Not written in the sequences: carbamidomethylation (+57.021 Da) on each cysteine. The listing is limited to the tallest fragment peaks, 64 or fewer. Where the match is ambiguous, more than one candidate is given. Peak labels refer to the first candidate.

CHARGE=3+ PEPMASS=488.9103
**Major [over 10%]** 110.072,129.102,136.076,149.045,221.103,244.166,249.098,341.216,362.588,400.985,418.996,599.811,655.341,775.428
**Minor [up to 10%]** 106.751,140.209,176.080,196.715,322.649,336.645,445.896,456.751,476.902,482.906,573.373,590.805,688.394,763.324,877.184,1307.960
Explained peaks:
573.373 y5
688.394 y6
775.428 y7
456.751 y8^2+
599.811 y11^2+
445.896 y12^3+
590.805 y11-H2O^2+
249.098 b2-H2O
336.645 b6-H2O^2+
482.906 p-H2O^3+
110.072 immonium H
Peptide call: EHGTQHSDAILTR
Match confidence: probable, 90%
PTMs: none | Intensity explained: 34% | Backbone bonds with an ion: 6 of 12 | Neutral mass: 1463.709 Da

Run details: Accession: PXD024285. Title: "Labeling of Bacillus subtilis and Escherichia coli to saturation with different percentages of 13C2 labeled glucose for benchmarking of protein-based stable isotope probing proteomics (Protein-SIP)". The study's record names Escherichia coli and Bacillus subtilis subsp. subtilis 6051-HGW. Cell pellets lysed in SDS/DTT buffer at 95 °C, FASP tryptic digestion; 400-800 ng peptides on C18 precolumn and 50 cm PepMap C18 column, 140 min gradient, Q Exactive Plus, MS1 resolution 70,000, data-dependent MS/MS. Conditions of this sample: strain: K12; material: cells; medium: M9 minimal medium with glucose; treatment: glucose-2-13C labeling; dose: 0% 13C2 glucose (natural abundance). The digesting enzyme was trypsin. For these measurements the instrument was Q Exactive Plus and fragmentation was done by HCD.